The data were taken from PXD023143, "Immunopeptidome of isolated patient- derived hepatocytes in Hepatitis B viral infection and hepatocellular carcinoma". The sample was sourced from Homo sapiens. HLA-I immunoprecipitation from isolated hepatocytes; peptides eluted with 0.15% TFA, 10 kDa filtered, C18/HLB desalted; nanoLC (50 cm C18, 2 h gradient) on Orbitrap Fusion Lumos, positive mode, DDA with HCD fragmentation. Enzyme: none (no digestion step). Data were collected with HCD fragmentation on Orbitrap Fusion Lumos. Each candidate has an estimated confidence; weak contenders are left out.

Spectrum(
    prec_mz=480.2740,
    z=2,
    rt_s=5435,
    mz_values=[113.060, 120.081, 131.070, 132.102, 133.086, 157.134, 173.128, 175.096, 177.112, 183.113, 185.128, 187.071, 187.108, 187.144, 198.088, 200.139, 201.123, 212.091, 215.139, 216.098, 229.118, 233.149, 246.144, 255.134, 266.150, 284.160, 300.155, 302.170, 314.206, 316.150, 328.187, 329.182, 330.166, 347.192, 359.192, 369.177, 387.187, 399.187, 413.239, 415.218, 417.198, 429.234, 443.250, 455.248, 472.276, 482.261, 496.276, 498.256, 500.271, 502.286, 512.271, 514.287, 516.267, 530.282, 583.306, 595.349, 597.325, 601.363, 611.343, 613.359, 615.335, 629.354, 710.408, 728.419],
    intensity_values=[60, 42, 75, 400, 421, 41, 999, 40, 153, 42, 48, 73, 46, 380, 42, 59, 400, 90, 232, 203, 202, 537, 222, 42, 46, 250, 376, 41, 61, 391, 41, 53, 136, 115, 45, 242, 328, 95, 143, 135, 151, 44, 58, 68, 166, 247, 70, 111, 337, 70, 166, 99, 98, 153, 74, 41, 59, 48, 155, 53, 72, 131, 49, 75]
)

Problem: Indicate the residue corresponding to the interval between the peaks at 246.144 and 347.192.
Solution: The peaks are 101.048 apart, matching threonine (T) with residue mass 101.048.

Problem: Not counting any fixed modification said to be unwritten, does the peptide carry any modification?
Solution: The answer is no.

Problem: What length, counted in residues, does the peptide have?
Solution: Residue count: 9.

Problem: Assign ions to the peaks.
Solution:
  132.10 y1
  157.13 int(AL-CO)
  173.13 a2
  183.11 b2-H2O
  185.13 int(AL)
  187.07 int(DA)
  187.14 int(IT-CO)
  198.09 int(TN-H2O)
  201.12 b2
  215.14 int(IT)
  216.10 int(TN)
  229.12 y2-NH3
  246.14 y2
  300.16 int(LDA)
  316.15 b3
  329.18 y3-H2O
  330.17 y3-NH3
  347.19 y3
  359.19 a4
  369.18 b4-H2O
  387.19 b4
  413.24 int(LDAL)
  443.25 y4-NH3
  472.28 a5
  482.26 b5-H2O
  500.27 b5
  595.35 b6-H2O
  613.36 b6

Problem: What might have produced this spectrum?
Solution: SLDALITNI
Match confidence: 0.99

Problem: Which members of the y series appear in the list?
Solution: y1, y2 and y3.

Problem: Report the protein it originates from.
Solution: Alcohol dehydrogenase 1C (ADH1C, P00326), residues 342 to 350.

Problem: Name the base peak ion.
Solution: m/z 173.128 is a2: the first 2 residues (SL), charge 1+, minus CO.

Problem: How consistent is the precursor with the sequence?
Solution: theoretical_mz=480.2740; error=-0.1 ppm.